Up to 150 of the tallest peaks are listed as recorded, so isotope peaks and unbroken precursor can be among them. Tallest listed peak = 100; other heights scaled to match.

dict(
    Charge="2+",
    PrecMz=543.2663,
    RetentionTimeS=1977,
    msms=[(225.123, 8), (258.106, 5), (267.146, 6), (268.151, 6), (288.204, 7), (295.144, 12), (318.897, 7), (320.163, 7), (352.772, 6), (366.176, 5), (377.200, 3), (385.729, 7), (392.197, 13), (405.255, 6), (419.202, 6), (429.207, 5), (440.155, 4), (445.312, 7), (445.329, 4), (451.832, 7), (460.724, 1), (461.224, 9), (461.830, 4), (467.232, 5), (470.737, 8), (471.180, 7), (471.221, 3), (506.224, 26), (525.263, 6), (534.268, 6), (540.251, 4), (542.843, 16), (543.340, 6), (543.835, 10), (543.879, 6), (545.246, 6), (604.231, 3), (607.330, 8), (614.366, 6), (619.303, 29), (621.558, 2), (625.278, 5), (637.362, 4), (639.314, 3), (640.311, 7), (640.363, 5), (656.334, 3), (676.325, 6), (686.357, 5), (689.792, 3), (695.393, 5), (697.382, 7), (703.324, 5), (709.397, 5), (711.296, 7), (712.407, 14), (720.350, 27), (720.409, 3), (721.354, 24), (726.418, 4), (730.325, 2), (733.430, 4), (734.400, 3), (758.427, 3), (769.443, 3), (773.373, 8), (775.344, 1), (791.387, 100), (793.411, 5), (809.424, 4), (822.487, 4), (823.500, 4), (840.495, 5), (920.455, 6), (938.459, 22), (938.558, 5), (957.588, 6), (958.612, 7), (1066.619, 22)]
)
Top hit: FFATLDTDR
Est. probability: 99%
Modified residues: none
Chemical formula: C49H72N12O16
Theoretical neutral mass: 1084.5189 Da
Cleavages seen: 5 of 8
Protein match: EF-hand domain protein (CCNA_01238, A0A0H3C8Y9)
Protein positions: 94-102
Organism: Caulobacter vibrioides
Measured neutral mass: 1084.518 Da
Assignments: a2 267.146, b2 295.144, int FAT 320.163, b3 366.176, y8-H2O++ 460.724, y8-NH3++ 461.224, b4 467.232, y4 506.224, prec-H2O++ 534.268, y5 619.303, y6-NH3 703.324, y6 720.350, y6 isotope 721.354, y7-H2O 773.373, y7 791.387, y8-H2O 920.455, y8 938.459

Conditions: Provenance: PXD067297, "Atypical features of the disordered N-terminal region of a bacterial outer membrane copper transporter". Origin (species): Caulobacter vibrioides NA1000. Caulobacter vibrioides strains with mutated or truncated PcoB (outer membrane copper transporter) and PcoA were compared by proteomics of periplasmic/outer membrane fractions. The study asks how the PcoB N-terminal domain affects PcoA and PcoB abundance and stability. Recorded for this sample: strain: NA1000; medium: PYE. Protease for the digest: trypsin. The instrument was timsTOF Pro.